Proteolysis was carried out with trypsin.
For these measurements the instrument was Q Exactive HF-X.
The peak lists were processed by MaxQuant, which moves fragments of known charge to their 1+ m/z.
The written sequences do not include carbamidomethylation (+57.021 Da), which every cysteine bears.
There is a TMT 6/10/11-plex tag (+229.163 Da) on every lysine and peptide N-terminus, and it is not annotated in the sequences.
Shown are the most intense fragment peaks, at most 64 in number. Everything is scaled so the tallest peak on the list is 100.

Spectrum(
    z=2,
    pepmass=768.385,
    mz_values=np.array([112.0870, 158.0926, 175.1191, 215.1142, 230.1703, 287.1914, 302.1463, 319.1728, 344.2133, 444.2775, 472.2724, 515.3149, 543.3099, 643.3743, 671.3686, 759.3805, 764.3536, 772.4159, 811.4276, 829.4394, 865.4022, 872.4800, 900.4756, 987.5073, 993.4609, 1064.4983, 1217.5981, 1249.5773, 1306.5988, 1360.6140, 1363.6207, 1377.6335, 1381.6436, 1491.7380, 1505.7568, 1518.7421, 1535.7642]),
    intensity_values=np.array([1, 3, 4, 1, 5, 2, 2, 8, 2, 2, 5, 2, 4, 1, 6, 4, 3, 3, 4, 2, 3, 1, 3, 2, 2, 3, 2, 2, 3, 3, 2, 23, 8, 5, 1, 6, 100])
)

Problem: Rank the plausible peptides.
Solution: GGQAQTGASTESGR
Assignment confidence: confident

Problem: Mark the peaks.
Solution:
1535.7642 → p
319.1728 → y3
671.3686 → b5
472.2724 → b3
230.1703 → whole tag
759.3805 → p-H2O^2
811.4276 → b7-H2O
543.3099 → b4
175.1191 → y1
900.4756 → b8
865.4022 → y9
1064.4983 → y11
158.0926 → y1-NH3
772.4159 → b6
764.3536 → y8
302.1463 → y3-NH3
444.2775 → a3
1217.5981 → b11
987.5073 → b9
515.3149 → a4
829.4394 → b7
344.2133 → b2
993.4609 → y10
287.1914 → b1
1249.5773 → y13
643.3743 → a5
215.1142 → y2-NH3
112.0870 → Imm-R-NH3
872.4800 → a8